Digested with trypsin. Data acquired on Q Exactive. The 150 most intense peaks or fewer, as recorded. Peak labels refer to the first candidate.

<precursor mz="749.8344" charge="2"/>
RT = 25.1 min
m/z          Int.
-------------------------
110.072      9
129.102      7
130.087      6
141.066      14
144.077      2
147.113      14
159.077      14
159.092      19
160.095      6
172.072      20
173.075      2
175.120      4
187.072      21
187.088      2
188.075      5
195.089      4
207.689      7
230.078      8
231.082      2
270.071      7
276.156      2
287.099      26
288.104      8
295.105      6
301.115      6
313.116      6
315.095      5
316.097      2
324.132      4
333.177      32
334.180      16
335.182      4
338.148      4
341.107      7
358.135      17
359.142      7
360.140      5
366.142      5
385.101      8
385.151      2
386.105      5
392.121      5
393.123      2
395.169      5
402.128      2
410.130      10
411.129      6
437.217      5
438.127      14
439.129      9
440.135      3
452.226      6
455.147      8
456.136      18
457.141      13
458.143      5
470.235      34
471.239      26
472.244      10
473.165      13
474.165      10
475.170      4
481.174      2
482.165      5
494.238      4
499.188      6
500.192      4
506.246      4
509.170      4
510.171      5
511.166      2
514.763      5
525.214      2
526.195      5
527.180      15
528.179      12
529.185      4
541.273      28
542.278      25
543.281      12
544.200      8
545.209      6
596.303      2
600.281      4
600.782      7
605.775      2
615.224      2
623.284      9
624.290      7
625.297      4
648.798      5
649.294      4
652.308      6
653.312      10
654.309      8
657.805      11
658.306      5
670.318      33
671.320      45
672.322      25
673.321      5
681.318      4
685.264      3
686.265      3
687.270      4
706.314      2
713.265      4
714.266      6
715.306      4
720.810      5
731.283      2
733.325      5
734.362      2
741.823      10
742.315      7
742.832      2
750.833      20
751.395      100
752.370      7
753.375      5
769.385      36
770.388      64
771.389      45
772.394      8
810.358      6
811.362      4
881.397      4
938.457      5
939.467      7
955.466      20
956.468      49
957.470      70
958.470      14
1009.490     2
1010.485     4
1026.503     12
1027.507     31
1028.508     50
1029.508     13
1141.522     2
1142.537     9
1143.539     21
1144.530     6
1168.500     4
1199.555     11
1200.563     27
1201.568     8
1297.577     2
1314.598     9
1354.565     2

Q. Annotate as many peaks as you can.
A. 110.072 (H immonium), 129.102 (y1-H2O), 130.087 (y1-NH3), 147.113 (y1), 159.077 (a2), 159.092 (W immonium), 160.095 (W immonium M+1), 187.072 (b2), 188.075 (b2 M+1), 276.156 (y2), 287.099 (int(DNG)), 288.104 (int(DNG) M+1), 301.115 (b3), 324.132 (int(HGE)), 333.177 (y3), 334.180 (y3 M+1), 335.182 (y3 M+2), 338.148 (int(EAH)), 341.107 (b4-NH3), 358.135 (b4), 359.142 (b4 M+1), 395.169 (int(EAHG)), 402.128 (int(DNGD)), 437.217 (int(VEAH)), 452.226 (y4-H2O), 455.147 (b5-H2O), 456.136 (b5-NH3), 470.235 (y4), 473.165 (b5), 526.195 (b6-H2O), 527.180 (b6-NH3), 541.273 (y5), 544.200 (b6), 652.308 (y6-H2O), 670.318 (y6), 769.385 (y7), 955.466 (y8), 1026.503 (y9), 1141.522 (y10)

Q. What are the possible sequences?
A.
#1 ADNGDAWVEAHGEK (99%)

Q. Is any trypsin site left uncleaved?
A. Zero missed sites.

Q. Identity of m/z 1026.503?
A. That peak, m/z 1026.503, is y9: the last 9 residues (AWVEAHGEK), charge 1+.

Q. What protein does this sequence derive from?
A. Chaperone protein DnaK (dnaK, A0AA40RAK0, Burkholderia ubonensis), residues 96 to 109 (other genes whose proteins hold it: 1).